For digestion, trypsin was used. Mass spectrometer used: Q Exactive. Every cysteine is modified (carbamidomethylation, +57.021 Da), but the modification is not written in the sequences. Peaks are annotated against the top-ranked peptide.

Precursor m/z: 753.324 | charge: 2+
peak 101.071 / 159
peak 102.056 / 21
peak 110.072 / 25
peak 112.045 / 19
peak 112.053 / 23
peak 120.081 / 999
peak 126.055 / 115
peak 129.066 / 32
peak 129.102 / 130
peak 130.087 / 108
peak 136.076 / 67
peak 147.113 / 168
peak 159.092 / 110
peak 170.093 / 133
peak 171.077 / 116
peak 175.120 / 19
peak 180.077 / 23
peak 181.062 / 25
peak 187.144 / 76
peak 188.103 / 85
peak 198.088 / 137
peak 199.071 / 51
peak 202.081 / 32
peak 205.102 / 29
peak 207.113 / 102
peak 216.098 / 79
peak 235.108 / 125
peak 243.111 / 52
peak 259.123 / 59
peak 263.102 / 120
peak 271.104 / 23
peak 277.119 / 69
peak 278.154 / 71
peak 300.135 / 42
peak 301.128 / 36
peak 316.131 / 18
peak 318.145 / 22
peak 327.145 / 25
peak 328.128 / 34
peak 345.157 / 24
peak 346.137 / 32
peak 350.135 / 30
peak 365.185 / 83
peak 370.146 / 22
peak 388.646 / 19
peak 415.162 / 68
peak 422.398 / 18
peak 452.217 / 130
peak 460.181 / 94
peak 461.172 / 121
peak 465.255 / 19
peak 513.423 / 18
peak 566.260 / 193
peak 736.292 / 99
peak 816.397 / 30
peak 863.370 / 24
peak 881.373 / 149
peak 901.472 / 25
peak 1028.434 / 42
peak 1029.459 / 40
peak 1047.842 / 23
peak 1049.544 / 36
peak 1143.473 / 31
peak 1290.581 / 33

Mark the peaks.
a1 101.071
immonium E 102.056
immonium F 120.081
y1-H2O 129.102
y1-NH3 130.087
y1 147.113
immonium W 159.092
a2 188.103
b2-H2O 198.088
b2-NH3 199.071
internal NS 202.081
internal SF-CO 207.113
b2 216.098
internal SF 235.108
internal FD 263.102
internal FE 277.119
y2 278.154
internal WN 301.128
internal EW 316.131
b3-H2O 345.157
b3-NH3 346.137
internal SFD 350.135
y3 365.185
y4 452.217
b4-H2O 460.181
y5 566.260
b6-H2O 736.292
y7-H2O 863.370
y7 881.373
y9 1143.473

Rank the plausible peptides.
QSFDFEWNSSMK (prob. 99%)